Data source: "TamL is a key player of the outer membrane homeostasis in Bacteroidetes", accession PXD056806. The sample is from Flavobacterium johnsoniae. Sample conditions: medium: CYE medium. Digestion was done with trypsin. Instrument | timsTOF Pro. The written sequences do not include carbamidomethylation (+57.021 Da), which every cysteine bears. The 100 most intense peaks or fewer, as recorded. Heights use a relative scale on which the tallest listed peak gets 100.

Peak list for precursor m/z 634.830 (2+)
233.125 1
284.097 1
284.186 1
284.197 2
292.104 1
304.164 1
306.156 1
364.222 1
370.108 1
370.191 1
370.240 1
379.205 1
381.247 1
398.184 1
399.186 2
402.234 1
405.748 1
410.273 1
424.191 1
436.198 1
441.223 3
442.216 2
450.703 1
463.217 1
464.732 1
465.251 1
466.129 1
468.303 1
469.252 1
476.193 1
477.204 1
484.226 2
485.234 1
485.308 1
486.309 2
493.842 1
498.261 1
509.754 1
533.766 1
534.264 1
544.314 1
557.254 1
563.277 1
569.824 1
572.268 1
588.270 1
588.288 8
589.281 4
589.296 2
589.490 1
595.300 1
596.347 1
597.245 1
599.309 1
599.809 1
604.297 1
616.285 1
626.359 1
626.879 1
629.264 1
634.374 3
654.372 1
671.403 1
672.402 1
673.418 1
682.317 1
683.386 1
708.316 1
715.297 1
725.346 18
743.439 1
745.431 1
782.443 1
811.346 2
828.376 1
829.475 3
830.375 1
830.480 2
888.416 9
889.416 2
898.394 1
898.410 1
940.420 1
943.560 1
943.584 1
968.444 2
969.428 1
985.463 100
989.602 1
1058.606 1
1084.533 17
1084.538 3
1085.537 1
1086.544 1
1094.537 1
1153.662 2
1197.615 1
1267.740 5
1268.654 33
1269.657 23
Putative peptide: ALVPYHFHER
P(correct): 0.99
Mods: none; Elemental formula: C60H85N17O14; Calculated mass: 1267.6462 Da; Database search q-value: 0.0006; Precursor neutral mass: 1267.645 Da; Termini: one end was not made by the enzyme; Stretches of unproven order: none
Peaks accounted for:
284.197 → b(3)
304.164 → y(2)
381.247 → b(4)
398.184 → internal PYH
424.191 → y(3)-NH3
436.198 → y(6)-NH3^2
441.223 → y(3)
484.226 → y(7)-H2O^2
533.766 → y(8)-H2O^2
534.264 → y(8)-NH3^2
544.314 → b(5)
588.288 → y(4)
589.296 → y(4) isotope
599.309 → y(9)^2
599.809 → y(9)^2 isotope
708.316 → y(5)-NH3
725.346 → y(5)
888.416 → y(6)
889.416 → y(6) isotope
968.444 → y(7)-NH3
985.463 → y(7)
1084.533 → y(8)
1085.537 → y(8) isotope
1086.544 → y(8) 2nd isotope
1094.537 → b(9)
1197.615 → y(9)
1268.654 → prec
1269.657 → prec isotope